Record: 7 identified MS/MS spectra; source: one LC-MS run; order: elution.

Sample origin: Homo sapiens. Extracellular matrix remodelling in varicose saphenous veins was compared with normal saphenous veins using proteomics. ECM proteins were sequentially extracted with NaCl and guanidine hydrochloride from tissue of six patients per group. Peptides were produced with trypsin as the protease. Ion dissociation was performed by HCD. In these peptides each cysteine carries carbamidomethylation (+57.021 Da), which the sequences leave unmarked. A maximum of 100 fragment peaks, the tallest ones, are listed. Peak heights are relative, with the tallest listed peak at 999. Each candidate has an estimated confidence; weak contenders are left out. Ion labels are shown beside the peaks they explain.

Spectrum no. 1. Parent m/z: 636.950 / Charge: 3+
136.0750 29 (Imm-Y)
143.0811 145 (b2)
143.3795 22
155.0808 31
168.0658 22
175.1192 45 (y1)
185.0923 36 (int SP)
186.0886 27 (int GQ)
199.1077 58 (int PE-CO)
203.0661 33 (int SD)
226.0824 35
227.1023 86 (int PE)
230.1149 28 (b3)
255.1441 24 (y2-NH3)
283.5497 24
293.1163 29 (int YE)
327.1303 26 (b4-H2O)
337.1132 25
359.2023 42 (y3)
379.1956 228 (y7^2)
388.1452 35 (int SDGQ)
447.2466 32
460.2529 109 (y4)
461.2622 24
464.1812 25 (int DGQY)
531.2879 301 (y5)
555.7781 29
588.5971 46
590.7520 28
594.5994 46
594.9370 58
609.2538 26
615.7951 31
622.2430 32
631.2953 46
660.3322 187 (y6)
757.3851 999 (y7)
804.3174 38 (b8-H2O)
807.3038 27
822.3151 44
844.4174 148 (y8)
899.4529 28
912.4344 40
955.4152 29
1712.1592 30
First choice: AASDGQYENQSPEATSPR selected as M+1 - very likely

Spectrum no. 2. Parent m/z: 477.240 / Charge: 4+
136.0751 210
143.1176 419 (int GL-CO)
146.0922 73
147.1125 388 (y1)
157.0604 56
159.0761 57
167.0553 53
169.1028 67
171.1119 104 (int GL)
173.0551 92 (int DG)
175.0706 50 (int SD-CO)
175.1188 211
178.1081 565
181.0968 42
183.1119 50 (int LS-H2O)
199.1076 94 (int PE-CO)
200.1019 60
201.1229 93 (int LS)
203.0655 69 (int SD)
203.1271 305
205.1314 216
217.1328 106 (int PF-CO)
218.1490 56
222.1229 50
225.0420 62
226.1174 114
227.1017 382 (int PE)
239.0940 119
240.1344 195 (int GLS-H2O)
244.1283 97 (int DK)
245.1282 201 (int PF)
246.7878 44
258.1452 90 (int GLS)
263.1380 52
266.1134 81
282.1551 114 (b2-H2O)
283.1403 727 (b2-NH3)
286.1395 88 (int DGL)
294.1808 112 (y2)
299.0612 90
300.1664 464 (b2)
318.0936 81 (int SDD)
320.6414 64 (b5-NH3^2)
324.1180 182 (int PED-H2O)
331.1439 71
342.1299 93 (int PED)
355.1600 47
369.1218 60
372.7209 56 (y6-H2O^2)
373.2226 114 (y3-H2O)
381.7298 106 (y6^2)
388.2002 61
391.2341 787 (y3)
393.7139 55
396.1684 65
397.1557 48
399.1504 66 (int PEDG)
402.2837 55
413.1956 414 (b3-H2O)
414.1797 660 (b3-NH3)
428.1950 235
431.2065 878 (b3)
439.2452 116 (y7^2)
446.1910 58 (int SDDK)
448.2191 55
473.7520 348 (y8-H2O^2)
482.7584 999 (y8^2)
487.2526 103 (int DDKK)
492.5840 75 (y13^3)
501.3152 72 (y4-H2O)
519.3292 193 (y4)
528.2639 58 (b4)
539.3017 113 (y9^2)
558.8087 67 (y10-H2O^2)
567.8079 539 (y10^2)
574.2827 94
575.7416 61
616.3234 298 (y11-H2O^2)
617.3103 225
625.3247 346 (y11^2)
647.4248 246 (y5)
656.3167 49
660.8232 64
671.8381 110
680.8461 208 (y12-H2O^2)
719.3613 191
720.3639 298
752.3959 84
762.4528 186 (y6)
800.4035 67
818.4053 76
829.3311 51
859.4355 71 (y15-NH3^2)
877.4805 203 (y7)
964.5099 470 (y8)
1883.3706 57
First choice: (carb)-QKMPEDGLSDDKKPFK - near certain

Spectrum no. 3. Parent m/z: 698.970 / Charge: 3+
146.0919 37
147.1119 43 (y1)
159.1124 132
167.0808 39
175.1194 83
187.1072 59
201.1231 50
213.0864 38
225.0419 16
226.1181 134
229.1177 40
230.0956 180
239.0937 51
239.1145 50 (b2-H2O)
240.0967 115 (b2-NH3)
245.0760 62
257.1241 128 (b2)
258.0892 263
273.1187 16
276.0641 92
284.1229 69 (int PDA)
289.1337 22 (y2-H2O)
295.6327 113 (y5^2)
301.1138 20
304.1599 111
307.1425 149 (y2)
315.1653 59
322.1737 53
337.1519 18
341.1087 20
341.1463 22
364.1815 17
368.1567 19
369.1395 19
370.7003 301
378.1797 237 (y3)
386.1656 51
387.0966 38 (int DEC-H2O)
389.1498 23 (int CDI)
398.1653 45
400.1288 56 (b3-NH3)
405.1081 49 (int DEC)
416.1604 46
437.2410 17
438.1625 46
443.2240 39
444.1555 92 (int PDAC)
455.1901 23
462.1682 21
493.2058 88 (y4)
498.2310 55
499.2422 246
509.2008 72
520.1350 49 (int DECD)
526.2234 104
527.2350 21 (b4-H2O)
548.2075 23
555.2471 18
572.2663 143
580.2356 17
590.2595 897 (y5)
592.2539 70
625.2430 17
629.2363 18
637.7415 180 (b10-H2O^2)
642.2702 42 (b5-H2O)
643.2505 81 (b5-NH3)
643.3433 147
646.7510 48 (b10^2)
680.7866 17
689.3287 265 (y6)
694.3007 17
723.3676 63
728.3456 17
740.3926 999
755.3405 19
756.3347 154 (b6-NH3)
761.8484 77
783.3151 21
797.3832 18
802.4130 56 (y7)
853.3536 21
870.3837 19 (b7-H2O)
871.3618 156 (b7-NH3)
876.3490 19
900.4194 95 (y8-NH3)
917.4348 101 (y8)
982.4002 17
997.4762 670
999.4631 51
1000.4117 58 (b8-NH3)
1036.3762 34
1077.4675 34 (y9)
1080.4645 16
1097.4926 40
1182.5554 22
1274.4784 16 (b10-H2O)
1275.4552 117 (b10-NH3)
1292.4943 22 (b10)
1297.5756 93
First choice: QQCKDIDECDIVPDACK selected as M+1 - very likely

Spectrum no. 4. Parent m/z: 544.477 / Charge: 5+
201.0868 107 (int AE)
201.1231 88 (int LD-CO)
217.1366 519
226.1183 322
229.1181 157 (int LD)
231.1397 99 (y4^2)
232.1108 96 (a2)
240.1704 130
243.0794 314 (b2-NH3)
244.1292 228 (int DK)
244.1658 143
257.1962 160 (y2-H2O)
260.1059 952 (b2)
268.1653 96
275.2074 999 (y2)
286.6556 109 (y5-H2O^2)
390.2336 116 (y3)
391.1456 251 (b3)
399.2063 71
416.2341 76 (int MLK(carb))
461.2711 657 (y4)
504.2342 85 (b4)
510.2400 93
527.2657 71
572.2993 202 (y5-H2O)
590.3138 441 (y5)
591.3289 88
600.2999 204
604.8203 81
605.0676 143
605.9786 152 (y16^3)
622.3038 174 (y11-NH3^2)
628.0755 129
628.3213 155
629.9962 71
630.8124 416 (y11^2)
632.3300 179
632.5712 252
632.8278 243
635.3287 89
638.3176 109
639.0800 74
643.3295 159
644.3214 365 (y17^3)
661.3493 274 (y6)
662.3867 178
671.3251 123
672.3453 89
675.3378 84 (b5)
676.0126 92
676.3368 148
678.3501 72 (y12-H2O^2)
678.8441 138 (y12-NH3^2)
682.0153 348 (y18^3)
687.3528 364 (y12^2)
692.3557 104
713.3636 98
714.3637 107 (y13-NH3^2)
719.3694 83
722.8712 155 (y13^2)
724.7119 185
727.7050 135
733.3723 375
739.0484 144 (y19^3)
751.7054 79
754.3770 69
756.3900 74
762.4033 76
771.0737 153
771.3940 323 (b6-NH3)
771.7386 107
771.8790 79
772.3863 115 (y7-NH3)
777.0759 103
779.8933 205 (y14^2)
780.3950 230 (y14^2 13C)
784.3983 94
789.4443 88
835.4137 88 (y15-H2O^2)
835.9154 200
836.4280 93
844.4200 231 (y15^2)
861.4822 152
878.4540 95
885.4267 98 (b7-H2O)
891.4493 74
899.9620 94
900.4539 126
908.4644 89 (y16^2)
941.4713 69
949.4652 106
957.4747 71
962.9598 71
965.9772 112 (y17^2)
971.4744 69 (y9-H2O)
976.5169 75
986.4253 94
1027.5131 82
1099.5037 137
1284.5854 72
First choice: MQMLK(carb)LDKENAIDRAEQAEADKK - very likely

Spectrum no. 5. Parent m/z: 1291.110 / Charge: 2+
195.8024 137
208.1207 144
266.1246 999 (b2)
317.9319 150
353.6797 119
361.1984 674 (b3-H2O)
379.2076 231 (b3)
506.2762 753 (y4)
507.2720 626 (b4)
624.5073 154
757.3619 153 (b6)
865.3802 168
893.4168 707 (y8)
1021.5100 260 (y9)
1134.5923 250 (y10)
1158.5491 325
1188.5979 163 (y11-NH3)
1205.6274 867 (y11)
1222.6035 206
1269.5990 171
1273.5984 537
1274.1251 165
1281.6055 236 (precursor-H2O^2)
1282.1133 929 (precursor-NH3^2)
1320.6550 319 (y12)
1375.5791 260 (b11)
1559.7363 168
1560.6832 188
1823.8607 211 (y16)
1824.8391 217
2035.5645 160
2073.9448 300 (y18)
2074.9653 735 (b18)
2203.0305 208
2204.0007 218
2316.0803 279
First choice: HQIQSYTCEIDALKGTNDSLMR selected as M+1 - very likely; else HQIQ(deam)SYTCEIDALKGTNDSLMR - long shot
The extra dalton could be deamidation or an isotope peak.

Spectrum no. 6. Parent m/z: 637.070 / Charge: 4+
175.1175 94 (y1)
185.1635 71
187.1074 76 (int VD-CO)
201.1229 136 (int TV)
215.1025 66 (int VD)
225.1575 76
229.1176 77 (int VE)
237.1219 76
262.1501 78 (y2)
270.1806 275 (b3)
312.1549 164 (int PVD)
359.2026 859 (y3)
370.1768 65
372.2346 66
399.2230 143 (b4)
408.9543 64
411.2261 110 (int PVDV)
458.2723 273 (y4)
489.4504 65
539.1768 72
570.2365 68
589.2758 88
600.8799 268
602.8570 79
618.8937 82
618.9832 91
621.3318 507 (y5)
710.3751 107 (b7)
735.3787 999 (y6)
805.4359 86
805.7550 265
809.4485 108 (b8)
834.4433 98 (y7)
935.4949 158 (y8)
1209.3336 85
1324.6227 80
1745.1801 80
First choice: GLVEPVDVVDNADGTQTVNYVPSR selected as M+1 - very likely

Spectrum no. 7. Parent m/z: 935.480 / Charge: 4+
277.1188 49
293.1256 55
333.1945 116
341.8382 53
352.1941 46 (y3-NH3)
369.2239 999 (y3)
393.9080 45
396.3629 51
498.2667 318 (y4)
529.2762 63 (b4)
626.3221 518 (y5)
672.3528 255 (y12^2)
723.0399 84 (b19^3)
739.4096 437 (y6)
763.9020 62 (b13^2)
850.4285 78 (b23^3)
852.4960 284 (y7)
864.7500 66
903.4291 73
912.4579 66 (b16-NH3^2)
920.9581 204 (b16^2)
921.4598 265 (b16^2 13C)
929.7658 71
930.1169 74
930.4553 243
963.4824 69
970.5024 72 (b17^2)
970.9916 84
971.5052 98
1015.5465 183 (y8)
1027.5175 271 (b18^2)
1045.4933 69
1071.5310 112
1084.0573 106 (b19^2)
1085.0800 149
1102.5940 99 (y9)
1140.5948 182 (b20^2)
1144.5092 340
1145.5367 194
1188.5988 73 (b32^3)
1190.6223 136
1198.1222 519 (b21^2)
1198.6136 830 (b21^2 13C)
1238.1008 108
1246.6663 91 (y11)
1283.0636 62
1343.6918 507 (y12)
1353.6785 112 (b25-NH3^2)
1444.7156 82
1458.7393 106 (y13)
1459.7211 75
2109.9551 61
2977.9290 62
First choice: KREDAITQQNTIQNEAVNLLDPGSSYLLQEPPR selected as M+1 - very likely